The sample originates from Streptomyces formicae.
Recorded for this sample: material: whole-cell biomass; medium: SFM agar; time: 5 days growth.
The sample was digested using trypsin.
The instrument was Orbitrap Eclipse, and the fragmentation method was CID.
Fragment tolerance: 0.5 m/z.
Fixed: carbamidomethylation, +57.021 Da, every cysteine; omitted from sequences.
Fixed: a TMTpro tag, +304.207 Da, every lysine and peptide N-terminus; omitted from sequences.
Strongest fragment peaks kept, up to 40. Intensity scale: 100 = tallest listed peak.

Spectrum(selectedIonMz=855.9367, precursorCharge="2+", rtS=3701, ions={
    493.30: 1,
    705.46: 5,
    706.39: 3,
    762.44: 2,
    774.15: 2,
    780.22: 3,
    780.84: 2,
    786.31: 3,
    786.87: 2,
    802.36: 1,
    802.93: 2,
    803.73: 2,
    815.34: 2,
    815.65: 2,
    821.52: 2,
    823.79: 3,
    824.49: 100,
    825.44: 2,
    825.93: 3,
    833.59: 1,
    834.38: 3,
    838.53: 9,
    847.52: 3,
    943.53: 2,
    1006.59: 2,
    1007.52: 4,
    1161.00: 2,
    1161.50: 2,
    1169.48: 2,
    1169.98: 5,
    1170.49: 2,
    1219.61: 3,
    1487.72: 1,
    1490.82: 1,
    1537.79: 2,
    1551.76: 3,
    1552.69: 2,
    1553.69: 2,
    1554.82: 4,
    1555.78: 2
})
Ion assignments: 1006.59 [y9+]; 705.46 [b4+]
Top candidate: STPDLTALGM[Oxidation]NDR
Probability correct: 0.90
Elemental formula: C64[13C]7H120N18[15N]2O26S; Mass error: +0.6 ppm; Explained intensity: 4%; Cleavages seen: 1 of 12; Observed mass: 1709.859 Da; Order taken from the database: S1-D4, L5-R13